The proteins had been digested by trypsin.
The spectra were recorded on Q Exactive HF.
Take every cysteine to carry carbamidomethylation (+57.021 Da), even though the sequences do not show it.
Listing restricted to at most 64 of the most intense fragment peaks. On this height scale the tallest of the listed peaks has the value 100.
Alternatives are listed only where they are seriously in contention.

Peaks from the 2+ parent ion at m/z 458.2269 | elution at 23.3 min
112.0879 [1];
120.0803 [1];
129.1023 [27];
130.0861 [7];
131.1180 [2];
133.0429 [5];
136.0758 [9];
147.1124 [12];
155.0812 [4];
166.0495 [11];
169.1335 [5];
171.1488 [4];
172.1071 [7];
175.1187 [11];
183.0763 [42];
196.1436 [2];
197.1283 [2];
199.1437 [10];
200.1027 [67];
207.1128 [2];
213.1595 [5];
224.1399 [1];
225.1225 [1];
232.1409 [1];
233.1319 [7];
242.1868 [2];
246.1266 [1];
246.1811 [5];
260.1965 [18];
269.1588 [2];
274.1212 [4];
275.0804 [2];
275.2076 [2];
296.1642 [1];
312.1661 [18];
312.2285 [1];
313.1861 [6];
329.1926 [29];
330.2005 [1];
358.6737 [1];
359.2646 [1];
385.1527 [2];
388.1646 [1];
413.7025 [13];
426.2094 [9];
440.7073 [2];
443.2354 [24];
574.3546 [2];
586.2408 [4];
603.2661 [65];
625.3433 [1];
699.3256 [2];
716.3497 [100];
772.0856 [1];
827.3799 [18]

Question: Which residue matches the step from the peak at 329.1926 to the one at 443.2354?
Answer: The gap comes to 114.0428. The residue that fits is asparagine (N), residue mass 114.0429.

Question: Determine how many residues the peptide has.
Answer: The peptide is 8 residues long.

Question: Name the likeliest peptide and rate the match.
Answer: AQLCNPGR
Est. probability: 99%

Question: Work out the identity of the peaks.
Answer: 716.3497 [y6], 200.1027 [b2], 603.2661 [y5], 183.0763 [b2-17], 329.1926 [y3], 443.2354 [y4], 827.3799 [y7-17], 312.1661 [y3-17], 175.1187 [y1], 426.2094 [y4-17], 172.1071 [a2], 313.1861 [b3], 133.0429 [C(cam) immonium], 155.0812 [PG internal], 586.2408 [y5-17], 274.1212 [LC internal], 699.3256 [y6-17], 275.0804 [CN internal], 388.1646 [LCN internal], 112.0879 [R-17 immonium], 246.1266 [LC-28 internal], 232.1409 [y2]

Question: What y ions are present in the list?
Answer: y1, y2, y3, y4, y5 and y6.

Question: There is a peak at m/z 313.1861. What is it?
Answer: m/z 313.1861 is identified as b3, representing the first 3 residues (AQL), charge 1+.